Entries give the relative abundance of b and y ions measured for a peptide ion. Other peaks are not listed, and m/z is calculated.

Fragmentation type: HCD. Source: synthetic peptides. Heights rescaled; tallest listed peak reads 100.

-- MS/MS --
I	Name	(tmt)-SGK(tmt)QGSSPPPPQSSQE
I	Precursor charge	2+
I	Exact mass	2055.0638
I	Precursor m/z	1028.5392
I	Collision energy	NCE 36
Ion m/z	INTENSITY	Annotation
276.119	4	y2
317.202	3	b1
363.151	1	y3
450.183	2	y4
594.343	27	b8(2+)
642.869	34	b9(2+)
675.294	19	y6
691.396	17	b10(2+)
731.482	8	b3
739.922	6	b11(2+)
772.347	84	y7
803.951	24	b12(2+)
847.467	12	b13(2+)
859.540	10	b4
869.400	58	y8
890.983	8	b14(2+)
916.562	9	b5
955.013	7	b15(2+)
966.453	66	y9
1003.594	29	b6
1053.485	2	y10
1090.626	100	b7
1187.678	15	b8
1284.731	9	b9
1381.784	2	b10
1606.895	3	b12

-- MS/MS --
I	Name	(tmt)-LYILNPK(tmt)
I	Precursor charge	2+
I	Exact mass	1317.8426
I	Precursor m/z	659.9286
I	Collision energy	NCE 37
Ion m/z	INTENSITY	Annotation
343.254	46	b1
376.276	19	y1
473.328	100	y2
506.318	56	b2
587.371	26	y3
619.402	42	b3
700.456	22	y4
732.486	28	b4
813.540	11	y5
846.529	30	b5
976.603	14	y6

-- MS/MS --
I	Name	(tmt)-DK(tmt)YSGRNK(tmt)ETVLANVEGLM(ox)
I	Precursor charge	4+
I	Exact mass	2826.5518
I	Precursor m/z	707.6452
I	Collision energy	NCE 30
Ion m/z	INTENSITY	Annotation
166.053	100	y1
279.137	19	y2
336.159	10	y3
345.197	23	b1
589.344	3	b9(3+)
656.049	6	b11(3+)
693.744	16	b12(3+)
717.423	23	b13(3+)
755.437	94	b14(3+)
788.460	39	b15(3+)
831.474	58	b16(3+)
850.481	87	b17(3+)
888.176	16	b18(3+)
1040.112	3	b12(2+)
1132.652	13	b14(2+)
1275.218	6	b17(2+)